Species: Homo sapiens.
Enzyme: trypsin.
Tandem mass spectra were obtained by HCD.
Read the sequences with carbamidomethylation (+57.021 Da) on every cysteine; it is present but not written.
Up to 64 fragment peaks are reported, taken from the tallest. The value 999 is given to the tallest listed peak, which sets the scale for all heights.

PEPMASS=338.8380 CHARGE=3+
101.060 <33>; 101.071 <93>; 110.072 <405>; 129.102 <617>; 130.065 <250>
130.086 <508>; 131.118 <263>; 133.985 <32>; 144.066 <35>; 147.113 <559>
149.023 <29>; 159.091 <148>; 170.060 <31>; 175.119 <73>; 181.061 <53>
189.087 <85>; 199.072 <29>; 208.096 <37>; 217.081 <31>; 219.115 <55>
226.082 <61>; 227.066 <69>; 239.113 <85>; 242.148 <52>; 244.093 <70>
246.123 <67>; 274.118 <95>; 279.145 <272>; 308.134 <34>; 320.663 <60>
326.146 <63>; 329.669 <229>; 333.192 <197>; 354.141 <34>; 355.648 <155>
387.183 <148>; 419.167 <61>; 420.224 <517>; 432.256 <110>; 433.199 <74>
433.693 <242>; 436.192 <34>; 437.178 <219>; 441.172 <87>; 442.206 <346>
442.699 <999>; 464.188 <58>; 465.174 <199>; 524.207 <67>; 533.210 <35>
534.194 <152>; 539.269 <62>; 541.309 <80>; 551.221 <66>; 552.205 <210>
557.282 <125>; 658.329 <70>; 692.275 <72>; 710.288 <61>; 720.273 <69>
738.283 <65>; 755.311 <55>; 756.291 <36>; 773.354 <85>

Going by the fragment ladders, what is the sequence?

Since the precursor at m/z 338.8380 has charge 3+, its neutral mass is 1013.492 Da.

With water plus a proton (19.018) as the starting point, the y ladder from the C-terminus reads:
y1 147.113: +128.095 = K
y2 333.192: +186.079 = W
y3 420.224: +87.032 = S
y4 557.282: +137.058 = H
y5 658.329: +101.047 = T
y6 773.354: +115.025 = D
Step from the final y ion to the whole peptide (MH+): 241.15 = a gap that fits L/I + Q (order open)

The steps fix (241.15 Da)DTHSWK, where a mass stands for residues that they leave open.

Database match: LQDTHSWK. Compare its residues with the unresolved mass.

LQ accounts for the 241.15 gap (calc. 241.143).
The peptide's calculated mass is 1013.493 Da.

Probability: 99%
Peak annotations:
- 147.113: y1
- 333.192: y2
- 420.224: y3
- 557.282: y4
- 279.145: y4²⁺
- 658.329: y5
- 329.669: y5²⁺
- 773.354: y6
- 387.183: y6²⁺
- 242.148: b2
- 129.102: y1-H2O
- 130.086: y1-NH3
- 539.269: y4-H2O
- 320.663: y5-H2O²⁺
- 442.206: y7-H2O²⁺
- 442.699: y7-NH3²⁺
- 189.087: int(DT-CO)
- 199.072: int(DT-H2O)
- 217.081: int(DT)
- 239.113: int(TH)
- 244.093: int(QD)
- 246.123: int(SW-CO)
- 274.118: int(SW)
- 308.134: int(THS-H2O)
- 326.146: int(THS)
- 354.141: int(DTH)
- 441.172: int(DTHS)
- 101.071: immonium Q
- 110.072: immonium H
- 159.091: immonium W